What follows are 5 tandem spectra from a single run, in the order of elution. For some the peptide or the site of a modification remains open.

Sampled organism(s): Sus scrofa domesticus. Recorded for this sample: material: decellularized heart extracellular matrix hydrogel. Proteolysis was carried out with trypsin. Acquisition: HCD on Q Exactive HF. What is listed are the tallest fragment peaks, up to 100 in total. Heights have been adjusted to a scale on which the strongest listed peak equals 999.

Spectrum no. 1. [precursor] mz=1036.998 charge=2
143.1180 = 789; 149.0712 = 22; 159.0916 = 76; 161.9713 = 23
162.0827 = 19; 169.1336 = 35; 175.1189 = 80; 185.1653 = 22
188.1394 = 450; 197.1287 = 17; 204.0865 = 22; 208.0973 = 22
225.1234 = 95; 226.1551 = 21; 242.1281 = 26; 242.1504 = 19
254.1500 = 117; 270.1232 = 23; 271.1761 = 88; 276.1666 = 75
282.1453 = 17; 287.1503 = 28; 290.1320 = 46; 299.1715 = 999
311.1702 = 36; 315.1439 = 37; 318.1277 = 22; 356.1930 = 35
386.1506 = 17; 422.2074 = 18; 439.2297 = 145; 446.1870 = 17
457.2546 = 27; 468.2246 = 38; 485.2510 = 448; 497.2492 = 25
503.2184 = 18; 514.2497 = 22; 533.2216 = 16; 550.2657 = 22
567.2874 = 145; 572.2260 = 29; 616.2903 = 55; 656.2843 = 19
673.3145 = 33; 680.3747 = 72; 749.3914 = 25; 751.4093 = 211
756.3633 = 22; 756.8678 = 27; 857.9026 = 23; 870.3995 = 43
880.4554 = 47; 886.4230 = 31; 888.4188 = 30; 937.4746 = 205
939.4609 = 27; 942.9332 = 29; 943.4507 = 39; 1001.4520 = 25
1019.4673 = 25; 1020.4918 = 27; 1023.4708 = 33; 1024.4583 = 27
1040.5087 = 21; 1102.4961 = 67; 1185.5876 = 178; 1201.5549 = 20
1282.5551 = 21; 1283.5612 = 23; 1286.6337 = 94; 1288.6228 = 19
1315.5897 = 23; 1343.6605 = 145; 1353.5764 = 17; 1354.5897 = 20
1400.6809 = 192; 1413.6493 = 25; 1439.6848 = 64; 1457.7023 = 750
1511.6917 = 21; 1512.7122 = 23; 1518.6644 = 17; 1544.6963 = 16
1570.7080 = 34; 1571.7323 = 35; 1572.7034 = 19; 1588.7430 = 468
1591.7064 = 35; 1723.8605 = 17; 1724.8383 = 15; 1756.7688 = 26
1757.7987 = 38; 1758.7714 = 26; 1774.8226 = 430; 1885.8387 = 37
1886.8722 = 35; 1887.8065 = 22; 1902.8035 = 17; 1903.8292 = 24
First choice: (+57.02)-LQWMGGGTFTGEALQYTR
Match confidence: 0.65
Annotation: 143.1180 = a(1), 159.0916 = W immonium, 175.1189 = y(1), 242.1504 = internal LQ, 271.1761 = a(2), 276.1666 = y(2), 282.1453 = b(2)-NH3, 287.1503 = internal QW-CO, 290.1320 = internal WM-CO, 299.1715 = b(2), 315.1439 = internal QW, 318.1277 = internal WM, 422.2074 = y(3)-NH3, 439.2297 = y(3), 446.1870 = internal QWM, 457.2546 = a(3), 468.2246 = b(3)-NH3, 485.2510 = b(3), 550.2657 = y(4)-NH3, 567.2874 = y(4), 616.2903 = b(4), 656.2843 = b(5)-NH3, 673.3145 = b(5), 680.3747 = y(5), 751.4093 = y(6), 870.3995 = b(8)-H2O, 880.4554 = y(7), 937.4746 = y(8), 942.9332 = y(17)-H2O^2, 1185.5876 = y(10), 1286.6337 = y(11), 1343.6605 = y(12), 1400.6809 = y(13), 1439.6848 = y(14)-H2O, 1457.7023 = y(14), 1588.7430 = y(15), 1757.7987 = y(16)-NH3, 1774.8226 = y(16), 1885.8387 = y(17)-NH3

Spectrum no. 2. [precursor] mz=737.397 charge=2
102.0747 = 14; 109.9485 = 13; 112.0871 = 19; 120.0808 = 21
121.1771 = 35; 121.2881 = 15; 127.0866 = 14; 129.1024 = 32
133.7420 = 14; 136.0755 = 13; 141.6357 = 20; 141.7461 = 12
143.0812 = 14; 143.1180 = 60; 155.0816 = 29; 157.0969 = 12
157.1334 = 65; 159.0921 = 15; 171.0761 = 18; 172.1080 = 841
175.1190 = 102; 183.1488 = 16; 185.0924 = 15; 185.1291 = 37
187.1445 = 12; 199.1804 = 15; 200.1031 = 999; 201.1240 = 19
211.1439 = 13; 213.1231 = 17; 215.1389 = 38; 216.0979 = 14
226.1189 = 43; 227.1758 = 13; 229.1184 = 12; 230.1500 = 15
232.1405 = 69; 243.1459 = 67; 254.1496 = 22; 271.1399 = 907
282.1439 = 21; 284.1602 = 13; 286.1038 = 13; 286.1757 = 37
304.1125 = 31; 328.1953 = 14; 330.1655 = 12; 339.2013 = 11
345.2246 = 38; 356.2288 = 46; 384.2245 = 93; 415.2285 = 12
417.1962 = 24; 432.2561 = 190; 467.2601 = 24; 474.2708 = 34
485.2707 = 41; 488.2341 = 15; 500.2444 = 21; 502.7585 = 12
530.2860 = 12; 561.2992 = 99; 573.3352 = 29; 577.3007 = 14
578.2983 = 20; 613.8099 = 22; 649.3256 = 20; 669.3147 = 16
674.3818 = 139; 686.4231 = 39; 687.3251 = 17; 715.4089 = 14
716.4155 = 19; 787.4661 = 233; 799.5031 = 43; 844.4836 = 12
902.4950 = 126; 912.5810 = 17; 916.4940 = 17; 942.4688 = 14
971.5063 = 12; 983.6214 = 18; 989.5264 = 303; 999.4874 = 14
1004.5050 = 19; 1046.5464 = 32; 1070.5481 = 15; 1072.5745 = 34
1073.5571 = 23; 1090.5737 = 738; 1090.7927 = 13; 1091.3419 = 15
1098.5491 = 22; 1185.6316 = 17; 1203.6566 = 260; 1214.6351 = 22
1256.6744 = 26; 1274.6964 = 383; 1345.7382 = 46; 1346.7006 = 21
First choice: (+57.02)-AAAITSDILESLGR
Match confidence: 0.85
Backbone bonds with an ion: 13 of 13
Annotation: 112.0871 = R-NH3 immonium, 143.0812 = internal AA, 157.1334 = internal AI-CO, 172.1080 = a(2), 175.1190 = y(1), 185.1291 = internal AI, 187.1445 = internal IT-CO, 199.1804 = internal IL-CO, 200.1031 = b(2), 201.1240 = internal SL, 215.1389 = internal IT, 227.1758 = internal IL, 229.1184 = internal DI, 232.1405 = y(2), 243.1459 = a(3), 271.1399 = b(3), 286.1038 = internal TSD-H2O, 286.1757 = internal AIT, 304.1125 = internal TSD, 328.1953 = y(3)-NH3, 330.1655 = internal LES, 345.2246 = y(3), 356.2288 = a(4), 384.2245 = b(4), 415.2285 = y(4)-NH3, 417.1962 = internal ITSD, 432.2561 = y(4), 467.2601 = b(5)-H2O, 485.2707 = b(5), 561.2992 = y(5), 669.3147 = b(7)-H2O, 674.3818 = y(6), 687.3251 = b(7), 787.4661 = y(7), 902.4950 = y(8), 989.5264 = y(9), 1073.5571 = y(10)-NH3, 1090.5737 = y(10), 1203.6566 = y(11), 1256.6744 = y(12)-H2O, 1274.6964 = y(12), 1345.7382 = y(13)

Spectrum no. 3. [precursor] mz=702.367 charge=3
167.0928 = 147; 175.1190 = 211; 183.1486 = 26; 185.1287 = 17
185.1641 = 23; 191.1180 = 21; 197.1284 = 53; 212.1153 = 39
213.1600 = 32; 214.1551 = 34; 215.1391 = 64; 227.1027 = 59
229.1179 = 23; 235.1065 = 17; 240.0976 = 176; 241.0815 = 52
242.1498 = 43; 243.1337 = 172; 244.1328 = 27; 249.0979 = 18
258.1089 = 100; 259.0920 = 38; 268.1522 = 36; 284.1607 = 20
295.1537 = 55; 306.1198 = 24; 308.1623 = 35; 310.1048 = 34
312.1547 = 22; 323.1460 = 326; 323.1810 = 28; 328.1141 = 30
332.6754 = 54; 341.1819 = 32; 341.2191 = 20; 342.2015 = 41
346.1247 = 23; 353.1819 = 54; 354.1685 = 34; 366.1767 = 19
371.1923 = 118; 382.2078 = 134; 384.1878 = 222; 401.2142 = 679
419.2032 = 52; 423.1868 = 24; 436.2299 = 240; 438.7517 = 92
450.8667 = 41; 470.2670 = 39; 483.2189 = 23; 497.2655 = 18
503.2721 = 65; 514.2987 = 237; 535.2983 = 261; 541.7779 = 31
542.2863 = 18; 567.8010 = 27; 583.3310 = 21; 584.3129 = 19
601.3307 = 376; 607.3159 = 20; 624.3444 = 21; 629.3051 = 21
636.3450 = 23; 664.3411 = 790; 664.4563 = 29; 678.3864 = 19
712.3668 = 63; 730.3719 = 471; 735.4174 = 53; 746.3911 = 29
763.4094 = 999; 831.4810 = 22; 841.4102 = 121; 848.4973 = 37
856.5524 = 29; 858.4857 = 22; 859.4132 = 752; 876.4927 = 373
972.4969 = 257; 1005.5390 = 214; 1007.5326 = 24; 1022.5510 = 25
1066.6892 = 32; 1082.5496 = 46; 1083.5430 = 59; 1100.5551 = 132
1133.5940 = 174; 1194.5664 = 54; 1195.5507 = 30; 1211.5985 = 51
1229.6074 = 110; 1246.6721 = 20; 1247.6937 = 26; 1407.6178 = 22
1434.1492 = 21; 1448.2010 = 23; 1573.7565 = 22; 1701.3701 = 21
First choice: (+57.02)-HQLVEVIEQLEESLPER
Match confidence: 0.35
Not ruled out: H(+57.02)QLVEVIEQLEESLPER 0.35
The site of the modification is ambiguous.
Annotation, assuming the first: 167.0928 = a(1), 175.1190 = y(1), 185.1641 = internal LV-CO, 213.1600 = internal LV, 214.1551 = internal QL-CO, 215.1391 = internal IE-CO, 227.1027 = internal PE, 229.1179 = internal VE, 240.0976 = internal EQ-H2O, 241.0815 = internal EE-H2O, 242.1498 = internal QL, 243.1337 = internal IE, 258.1089 = internal EQ, 259.0920 = internal EE, 268.1522 = b(4)^2, 295.1537 = a(2), 306.1198 = b(2)-NH3, 323.1460 = b(2), 328.1141 = internal EES-H2O, 332.6754 = b(5)^2, 341.2191 = internal QLV, 342.2015 = internal LVE, 346.1247 = internal EES, 353.1819 = internal IEQ-H2O, 371.1923 = internal IEQ, 382.2078 = b(6)^2, 384.1878 = y(3)-NH3, 401.2142 = y(3), 419.2032 = b(3)-NH3, 436.2299 = b(3), 438.7517 = b(7)^2, 503.2721 = b(8)^2, 514.2987 = y(4), 535.2983 = b(4), 541.7779 = y(9)-H2O^2, 601.3307 = y(5), 636.3450 = a(5), 664.3411 = b(5), 712.3668 = y(6)-H2O, 730.3719 = y(6), 735.4174 = a(6), 763.4094 = b(6), 841.4102 = y(7)-H2O, 848.4973 = a(7), 858.4857 = b(7)-H2O, 859.4132 = y(7), 876.4927 = b(7), 972.4969 = y(8), 1005.5390 = b(8), 1082.5496 = y(9)-H2O, 1100.5551 = y(9), 1133.5940 = b(9), 1211.5985 = y(10)-H2O, 1229.6074 = y(10), 1246.6721 = b(10)

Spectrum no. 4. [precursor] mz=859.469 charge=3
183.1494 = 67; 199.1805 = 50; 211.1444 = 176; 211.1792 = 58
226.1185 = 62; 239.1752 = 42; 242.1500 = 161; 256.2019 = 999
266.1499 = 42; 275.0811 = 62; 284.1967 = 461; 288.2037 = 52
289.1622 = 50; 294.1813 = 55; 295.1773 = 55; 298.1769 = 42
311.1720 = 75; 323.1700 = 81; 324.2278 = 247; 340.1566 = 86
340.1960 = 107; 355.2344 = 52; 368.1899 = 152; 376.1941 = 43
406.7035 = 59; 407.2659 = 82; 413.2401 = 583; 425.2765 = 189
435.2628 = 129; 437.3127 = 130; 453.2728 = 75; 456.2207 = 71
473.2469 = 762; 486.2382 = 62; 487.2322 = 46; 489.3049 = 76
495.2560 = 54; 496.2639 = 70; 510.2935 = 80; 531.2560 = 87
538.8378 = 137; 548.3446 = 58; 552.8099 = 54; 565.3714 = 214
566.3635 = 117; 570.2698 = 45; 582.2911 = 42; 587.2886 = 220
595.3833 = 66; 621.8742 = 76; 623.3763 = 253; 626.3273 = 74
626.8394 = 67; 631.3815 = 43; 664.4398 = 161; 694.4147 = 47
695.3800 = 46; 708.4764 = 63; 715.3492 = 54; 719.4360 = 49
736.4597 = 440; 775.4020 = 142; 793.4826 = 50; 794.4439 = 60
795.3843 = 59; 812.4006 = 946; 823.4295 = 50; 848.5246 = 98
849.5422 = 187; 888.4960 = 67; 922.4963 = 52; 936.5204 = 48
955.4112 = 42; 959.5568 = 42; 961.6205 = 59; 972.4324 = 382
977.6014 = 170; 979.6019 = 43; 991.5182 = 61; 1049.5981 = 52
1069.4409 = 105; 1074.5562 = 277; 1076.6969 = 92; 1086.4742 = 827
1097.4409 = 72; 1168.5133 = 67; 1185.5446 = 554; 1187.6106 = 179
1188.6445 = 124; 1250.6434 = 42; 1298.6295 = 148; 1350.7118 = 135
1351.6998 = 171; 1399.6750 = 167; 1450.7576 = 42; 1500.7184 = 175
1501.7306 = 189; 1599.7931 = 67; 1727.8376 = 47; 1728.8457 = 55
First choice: (+57.02)-LLEPLIIQVTTLVNC(+57.02)PQNPSNR
Match confidence: 0.65
Annotation: 183.1494 = internal PL-CO, 211.1444 = internal PL, 226.1185 = internal PQ, 242.1500 = internal IQ, 256.2019 = a(2), 275.0811 = internal NC(+57.02), 284.1967 = b(2), 289.1622 = y(2), 324.2278 = internal PLI, 355.2344 = internal IIQ, 376.1941 = y(3), 406.7035 = y(7)^2, 413.2401 = b(3), 437.3127 = internal PLII, 453.2728 = internal LEPL, 456.2207 = y(4)-NH3, 473.2469 = y(4), 487.2322 = internal LVNC(+57.02), 510.2935 = b(4), 565.3714 = internal PLIIQ, 587.2886 = y(5), 595.3833 = a(5), 623.3763 = b(5), 664.4398 = internal PLIIQV, 715.3492 = y(6), 736.4597 = b(6), 812.4006 = y(7), 849.5422 = b(7), 955.4112 = y(8)-NH3, 972.4324 = y(8), 977.6014 = b(8), 1069.4409 = y(9)-NH3, 1086.4742 = y(9), 1168.5133 = y(10)-NH3, 1185.5446 = y(10), 1298.6295 = y(11), 1399.6750 = y(12), 1500.7184 = y(13), 1501.7306 = y(13) iso1, 1599.7931 = y(14), 1727.8376 = y(15), 1728.8457 = y(15) iso1

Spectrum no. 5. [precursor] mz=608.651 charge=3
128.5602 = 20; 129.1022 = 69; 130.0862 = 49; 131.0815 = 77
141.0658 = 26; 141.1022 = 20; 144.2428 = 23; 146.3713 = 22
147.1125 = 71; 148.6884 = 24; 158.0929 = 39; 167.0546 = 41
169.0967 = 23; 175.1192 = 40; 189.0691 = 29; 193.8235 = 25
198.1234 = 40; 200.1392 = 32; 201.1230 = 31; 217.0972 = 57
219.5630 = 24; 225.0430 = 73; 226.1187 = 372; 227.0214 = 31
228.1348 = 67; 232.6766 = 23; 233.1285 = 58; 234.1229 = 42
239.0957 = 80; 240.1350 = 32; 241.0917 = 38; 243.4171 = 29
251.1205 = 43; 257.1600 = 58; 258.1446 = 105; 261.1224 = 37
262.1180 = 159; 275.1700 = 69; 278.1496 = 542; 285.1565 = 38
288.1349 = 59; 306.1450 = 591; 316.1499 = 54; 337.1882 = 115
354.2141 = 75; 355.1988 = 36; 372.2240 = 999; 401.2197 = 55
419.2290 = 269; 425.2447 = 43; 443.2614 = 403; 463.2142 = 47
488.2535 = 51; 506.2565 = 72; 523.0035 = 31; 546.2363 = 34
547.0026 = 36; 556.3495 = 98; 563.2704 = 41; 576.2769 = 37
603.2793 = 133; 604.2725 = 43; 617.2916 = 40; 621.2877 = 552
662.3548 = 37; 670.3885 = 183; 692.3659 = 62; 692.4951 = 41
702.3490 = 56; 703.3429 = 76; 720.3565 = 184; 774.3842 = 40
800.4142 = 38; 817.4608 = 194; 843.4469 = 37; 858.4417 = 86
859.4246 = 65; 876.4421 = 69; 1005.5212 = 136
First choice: (+57.02)-TFLSDVVGMFNIAPQK
Match confidence: 0.75
Annotation: 129.1022 = y(1)-H2O, 130.0862 = y(1)-NH3, 131.0815 = a(1), 141.1022 = internal AP-CO, 147.1125 = y(1), 169.0967 = internal AP, 189.0691 = internal GM, 198.1234 = internal PQ-CO, 200.1392 = internal NI-CO, 201.1230 = internal LS, 226.1187 = internal PQ, 228.1348 = internal NI, 234.1229 = internal FN-CO, 257.1600 = y(2)-H2O, 258.1446 = y(2)-NH3, 262.1180 = internal FN, 275.1700 = y(2), 278.1496 = a(2), 288.1349 = b(2)-H2O, 306.1450 = b(2), 316.1499 = internal LSD, 354.2141 = y(3)-H2O, 355.1988 = y(3)-NH3, 372.2240 = y(3), 401.2197 = b(3)-H2O, 419.2290 = b(3), 443.2614 = y(4), 488.2535 = b(4)-H2O, 506.2565 = b(4), 556.3495 = y(5), 603.2793 = b(5)-H2O, 621.2877 = b(5), 670.3885 = y(6), 692.3659 = a(6), 702.3490 = b(6)-H2O, 720.3565 = b(6), 817.4608 = y(7), 858.4417 = b(8)-H2O, 876.4421 = b(8), 1005.5212 = y(9)